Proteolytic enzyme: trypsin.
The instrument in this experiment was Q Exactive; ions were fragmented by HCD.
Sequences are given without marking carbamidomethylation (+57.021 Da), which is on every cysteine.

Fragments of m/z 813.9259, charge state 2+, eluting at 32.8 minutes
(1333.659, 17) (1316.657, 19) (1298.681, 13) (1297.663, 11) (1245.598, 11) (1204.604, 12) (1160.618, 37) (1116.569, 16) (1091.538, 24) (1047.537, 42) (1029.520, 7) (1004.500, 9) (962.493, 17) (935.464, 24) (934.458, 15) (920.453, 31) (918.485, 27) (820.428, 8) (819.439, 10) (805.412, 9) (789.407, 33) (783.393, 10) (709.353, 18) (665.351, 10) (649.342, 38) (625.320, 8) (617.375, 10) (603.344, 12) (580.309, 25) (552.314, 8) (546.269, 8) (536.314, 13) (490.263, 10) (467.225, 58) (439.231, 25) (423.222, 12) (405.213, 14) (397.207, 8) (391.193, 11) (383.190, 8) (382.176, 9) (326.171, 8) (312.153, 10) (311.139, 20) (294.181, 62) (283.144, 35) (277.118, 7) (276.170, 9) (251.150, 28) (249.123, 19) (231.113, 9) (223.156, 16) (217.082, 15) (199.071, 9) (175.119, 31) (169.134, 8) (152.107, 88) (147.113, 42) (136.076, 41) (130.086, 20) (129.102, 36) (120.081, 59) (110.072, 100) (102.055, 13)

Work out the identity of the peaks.
  147.113 y1
  294.181 y2
  423.222 y3
  536.314 y4
  665.351 y5
  918.485 y7
  1047.537 y8
  1160.618 y9
  649.342 y10++
  217.082 b2
  467.225 b4
  580.309 b5
  709.353 b6
  962.493 b8
  1091.538 b9
  546.269 b9++
  1333.659 b11
  129.102 y1-H2O
  130.086 y1-NH3
  276.170 y2-H2O
  405.213 y3-H2O
  1029.520 y8-H2O
  199.071 b2-H2O
  312.153 b3-H2O
  439.231 a4
  552.314 a5
  805.412 parent-NH3++
  223.156 internal LH-CO
  249.123 internal EF-CO
  251.150 internal LH
  277.118 internal EF
  326.171 internal K[Crotonyl]E
  383.190 internal EGK[Crotonyl]
  102.055 imm. E
  110.072 imm. H
  120.081 imm. F

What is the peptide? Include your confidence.
DTLHLEGK[Crotonyl]ELEFK
ID confidence: high, 99%
Competing matches: none in contention